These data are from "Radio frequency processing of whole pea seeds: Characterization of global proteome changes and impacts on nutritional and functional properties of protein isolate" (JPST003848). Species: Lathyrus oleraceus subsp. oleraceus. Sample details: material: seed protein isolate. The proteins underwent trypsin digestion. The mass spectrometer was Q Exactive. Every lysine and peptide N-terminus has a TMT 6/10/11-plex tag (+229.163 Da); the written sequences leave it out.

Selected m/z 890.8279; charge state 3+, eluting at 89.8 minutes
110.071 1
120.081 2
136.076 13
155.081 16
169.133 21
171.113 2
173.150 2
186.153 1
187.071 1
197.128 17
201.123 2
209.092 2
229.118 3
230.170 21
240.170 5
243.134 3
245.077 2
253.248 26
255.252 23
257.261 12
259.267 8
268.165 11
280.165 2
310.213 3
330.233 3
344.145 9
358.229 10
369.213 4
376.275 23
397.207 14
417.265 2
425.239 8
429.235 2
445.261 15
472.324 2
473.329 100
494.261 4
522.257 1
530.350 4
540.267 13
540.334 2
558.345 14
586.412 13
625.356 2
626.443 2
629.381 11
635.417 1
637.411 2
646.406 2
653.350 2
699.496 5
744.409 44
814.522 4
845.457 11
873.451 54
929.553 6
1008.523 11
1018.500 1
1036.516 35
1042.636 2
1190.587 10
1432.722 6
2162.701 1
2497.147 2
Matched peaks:
376.275,y(1)
473.329,y(2)
586.412,y(3)
699.496,y(4)
814.522,y(5)
929.553,y(6)
1042.636,y(7)
358.229,b(1)
445.261,b(2)
558.345,b(3)
629.381,b(4)
744.409,b(5)
873.451,b(6)
1036.516,b(7)
1190.587,b(9)
1432.722,b(11)
540.334,b(3)-18
1018.500,b(7)-18
330.233,a(1)
417.265,a(2)
530.350,a(3)
845.457,a(6)
1008.523,a(7)
155.081,internal PG
169.133,internal PV-28
171.113,internal GL
187.071,internal AD
197.128,internal PV
201.123,internal SI
229.118,internal LD
243.134,internal LE
245.077,internal DE
268.165,internal PGL
310.213,internal PVL
344.145,internal LDD
397.207,internal PGLE
425.239,internal PVLD
494.261,internal PGLEP
540.267,internal PVLDD
653.350,internal PVLDDI
136.076,immonium Y
230.170,cleaved tag
ID: QSIADEYPGLEPVLDDILPK (99%)
PTMs: only the fixed ones
Theoretical neutral mass: 2669.4569 Da
Precursor mass error: +1.8 ppm
Matched intensity: 84%
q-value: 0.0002
Taxon: Pisum sativum
Residues whose order the peaks leave open: P8-G9, L10-E11, P12-V13